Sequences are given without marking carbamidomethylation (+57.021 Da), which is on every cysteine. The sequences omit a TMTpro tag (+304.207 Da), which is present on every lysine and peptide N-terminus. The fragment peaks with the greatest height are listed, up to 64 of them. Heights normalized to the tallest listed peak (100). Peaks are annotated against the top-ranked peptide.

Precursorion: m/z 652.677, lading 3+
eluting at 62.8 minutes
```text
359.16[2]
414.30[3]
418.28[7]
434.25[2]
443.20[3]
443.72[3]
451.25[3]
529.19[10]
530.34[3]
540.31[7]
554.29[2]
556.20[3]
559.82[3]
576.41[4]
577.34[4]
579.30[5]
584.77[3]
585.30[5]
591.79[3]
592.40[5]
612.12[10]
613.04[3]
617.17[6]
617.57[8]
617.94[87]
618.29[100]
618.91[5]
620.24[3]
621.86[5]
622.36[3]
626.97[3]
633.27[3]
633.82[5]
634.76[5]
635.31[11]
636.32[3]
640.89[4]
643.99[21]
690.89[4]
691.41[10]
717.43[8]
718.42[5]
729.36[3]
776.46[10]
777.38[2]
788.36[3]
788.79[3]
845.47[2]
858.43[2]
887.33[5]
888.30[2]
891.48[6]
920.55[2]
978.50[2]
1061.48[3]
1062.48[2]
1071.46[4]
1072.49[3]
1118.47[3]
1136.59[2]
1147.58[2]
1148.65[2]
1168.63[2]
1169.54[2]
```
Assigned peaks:
y6+	717.43
y7+	845.47
y9+	1071.46
y10+	1168.63
y10++	584.77
b1+	418.28
b4+	691.41
b5+	788.36
y6+ 13C	718.42
y9+ 13C	1072.49
y10+ 13C	1169.54
Interpretation: LTDGPPPEQPTGTWR (90%)
Chemical formula: C81[13C]7H135N21[15N]2O27
Monoisotopic mass: 1955.0073 Da
Explained intensity: 11%
Protein match: assimilatory sulfite reductase (ferredoxin) (KY5_6347c, A0A291QIU5)
Residues: 329-343
Species: Streptomyces formicae
Measured neutral mass: 1955.009 Da

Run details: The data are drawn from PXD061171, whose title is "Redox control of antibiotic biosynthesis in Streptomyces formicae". Origin (species): Streptomyces formicae. Conditions of this sample: material: whole-cell biomass; medium: SFM agar; time: 5 days growth. Protease used: trypsin. MS instrument: Orbitrap Eclipse | fragmentation: CID. Fragment tolerance: 0.5 m/z.